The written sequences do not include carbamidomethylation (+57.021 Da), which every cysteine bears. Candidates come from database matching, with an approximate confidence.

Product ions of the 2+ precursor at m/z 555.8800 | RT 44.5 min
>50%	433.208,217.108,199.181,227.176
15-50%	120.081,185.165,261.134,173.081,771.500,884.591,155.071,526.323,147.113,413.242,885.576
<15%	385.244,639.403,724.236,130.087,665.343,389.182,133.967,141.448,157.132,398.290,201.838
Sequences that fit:
- LLLADLIIVK - very strong
Modified residues: none | Formula: C54H99N11O13 | Calculated monoisotopic mass: 1109.7424 Da | Bonds covered: 5 of 9 | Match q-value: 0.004 | Measured neutral mass: 1109.745 Da
Assignments: y1 (147.11); y7 (771.50); y8 (884.59); b2 (227.18); b5 (526.32); b6 (639.40); y1-NH3 (130.09); a2 (199.18); int(LLAD) (413.24)

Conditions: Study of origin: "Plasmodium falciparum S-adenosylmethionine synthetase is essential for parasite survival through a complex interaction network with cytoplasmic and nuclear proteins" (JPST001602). Experimental condition: organism: Plasmodium falciparum; strain: NF54; extract: streptavidin pull-down of biotinylated proteins; method: nanoLC-MS/MS Orbitrap Exploris 480 DDA positive mode. Cleavage enzyme: trypsin. Precursors were fragmented using HCD.